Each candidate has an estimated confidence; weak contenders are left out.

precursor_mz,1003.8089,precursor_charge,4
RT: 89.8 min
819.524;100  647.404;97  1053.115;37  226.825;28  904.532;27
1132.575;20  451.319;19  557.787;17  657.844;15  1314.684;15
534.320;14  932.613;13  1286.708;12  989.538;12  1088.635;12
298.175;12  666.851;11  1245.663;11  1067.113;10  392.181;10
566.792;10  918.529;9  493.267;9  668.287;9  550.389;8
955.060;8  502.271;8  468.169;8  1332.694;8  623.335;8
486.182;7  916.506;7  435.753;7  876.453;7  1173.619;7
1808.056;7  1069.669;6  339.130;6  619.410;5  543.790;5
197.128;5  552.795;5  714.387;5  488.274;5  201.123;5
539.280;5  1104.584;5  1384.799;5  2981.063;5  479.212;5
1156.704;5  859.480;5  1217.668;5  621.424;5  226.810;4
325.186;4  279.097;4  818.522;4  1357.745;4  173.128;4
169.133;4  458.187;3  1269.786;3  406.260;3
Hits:
- (tmtpro)-TQLPS(fo)GSELSLYDIAPVTPGVAVDLSHIPTAVK(tmtpro) [good]
Modified residues: a TMTpro tag on the N-terminus, formylation on S5 and a TMTpro tag on K33 | Formula: C169[13C]14H297N39[15N]4O56 | Calculated monoisotopic mass: 4011.2065 Da | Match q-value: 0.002
Fragment ions: y1 = 451.319; y2 = 550.389; y3 = 621.424; y5 = 819.524; y6 = 932.613; y7 = 1069.669; y8 = 1156.704; y9 = 1269.786; y10 = 1384.799; y15 = 1808.056; y15++ = 904.532; y16++ = 955.060; y18++ = 1053.115; y19++ = 1088.635; b1 = 406.260; b2 = 534.320; b3 = 647.404; b5 = 859.480; b6 = 916.506; b8 = 1132.575; b9 = 1245.663; b10 = 1332.694; b10-H2O = 1314.684; a3 = 619.410; a8 = 1104.584; a9 = 1217.668; int. PV-CO = 169.133; int. LS-CO = 173.128; int. PV = 197.128; int. LS = 201.123; int. YD = 279.097; int. PVT = 298.175; int. PGVA = 325.186; int. LYD = 392.181; int. SLYD = 479.212; int. PS(fo)GSE = 486.182; int. PGVAVD = 539.280

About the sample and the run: The peptides come from proteins digested with trypsin. Data acquired on Orbitrap Fusion Lumos.